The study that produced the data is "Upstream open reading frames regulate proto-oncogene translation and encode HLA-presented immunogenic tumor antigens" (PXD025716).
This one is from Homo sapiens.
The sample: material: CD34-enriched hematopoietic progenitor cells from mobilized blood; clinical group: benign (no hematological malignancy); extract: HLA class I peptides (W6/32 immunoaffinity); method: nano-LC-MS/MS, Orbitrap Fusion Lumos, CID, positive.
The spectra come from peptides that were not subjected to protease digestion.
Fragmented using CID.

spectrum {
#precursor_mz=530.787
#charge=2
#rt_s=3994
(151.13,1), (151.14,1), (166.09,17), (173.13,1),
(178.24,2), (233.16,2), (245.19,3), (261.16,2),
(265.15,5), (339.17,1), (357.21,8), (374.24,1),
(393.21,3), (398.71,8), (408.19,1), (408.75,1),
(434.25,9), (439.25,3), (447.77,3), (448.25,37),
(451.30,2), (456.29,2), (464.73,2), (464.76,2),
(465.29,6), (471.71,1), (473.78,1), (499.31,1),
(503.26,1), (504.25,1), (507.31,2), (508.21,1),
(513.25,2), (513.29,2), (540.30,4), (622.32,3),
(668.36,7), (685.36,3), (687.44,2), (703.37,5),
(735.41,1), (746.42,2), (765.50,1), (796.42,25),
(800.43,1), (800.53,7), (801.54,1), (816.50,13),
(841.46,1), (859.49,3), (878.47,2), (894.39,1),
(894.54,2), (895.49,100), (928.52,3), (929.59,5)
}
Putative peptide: VPELTQQVF
Match probability: 99%
Chemical formula: C49H77N11O15 | Monoisotopic mass: 1059.5601 Da | Share of listed intensity explained: 52% | Bond coverage: 6 of 8 | From protein: Tubulin beta chain (TUBB, P07437) | Measured neutral mass: 1059.559 Da
Fragment assignments:
ion	m/z
b8	895.49
b7	796.42
y1	166.09
b6	668.36
y2	265.15
b5	540.30
y3	393.21
b4	439.25
y5	622.32
b8-NH3	878.47
y4-NH3	504.25
y4-H2O	503.26
y6	735.41